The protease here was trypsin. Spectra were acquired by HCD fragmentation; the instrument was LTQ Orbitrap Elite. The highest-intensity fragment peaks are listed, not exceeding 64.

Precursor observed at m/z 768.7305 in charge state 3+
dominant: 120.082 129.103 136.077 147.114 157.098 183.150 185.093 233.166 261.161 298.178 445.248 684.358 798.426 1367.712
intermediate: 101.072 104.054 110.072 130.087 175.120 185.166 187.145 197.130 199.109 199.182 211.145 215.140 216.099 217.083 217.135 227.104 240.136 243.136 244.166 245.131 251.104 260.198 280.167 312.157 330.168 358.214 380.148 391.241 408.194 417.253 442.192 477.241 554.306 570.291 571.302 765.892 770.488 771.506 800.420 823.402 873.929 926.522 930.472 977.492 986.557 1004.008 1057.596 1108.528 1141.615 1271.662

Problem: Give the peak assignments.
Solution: 147.11 is y1, 260.20 is y2, 391.24 is y3, 554.31 is y4, 798.43 is y6, 926.52 is y7, 1141.62 is y9, 1367.71 is y11, 684.36 is y11(2+), 765.89 is y12(2+), 823.40 is y13(2+), 873.93 is y14(2+), 930.47 is y15(2+), 1004.01 is y16(2+), 185.09 is b2, 298.18 is b3, 445.25 is b4, 129.10 is y1-H2O, 130.09 is y1-NH3, 280.17 is b3-H2O, 157.10 is a2, 417.25 is a4, 183.15 is internal PI-CO, 187.15 is internal IT-CO, 197.13 is internal IT-H2O, 199.11 is internal PE-CO, 211.15 is internal PI, 215.14 is internal IT, 216.10 is internal SQ, 217.08 is internal TD, 217.14 is internal PF-CO, 227.10 is internal PE, 233.17 is internal IF-CO, 245.13 is internal PF, 261.16 is internal IF, 312.16 is internal ITD-H2O, 330.17 is internal ITD, 358.21 is internal PIF, 380.15 is internal TDY, 408.19 is internal PFY, 477.24 is internal FITD, 570.29 is internal PESQK, 101.07 is Q immonium, 104.05 is M immonium, 120.08 is F immonium, 136.08 is Y immonium

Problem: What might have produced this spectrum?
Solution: SPIFITDYPESQKPFYMLK, 99%

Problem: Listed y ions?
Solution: y1, y2, y3, y4, y6, y7, y9, y11, y12, y13, y14, y15 and y16.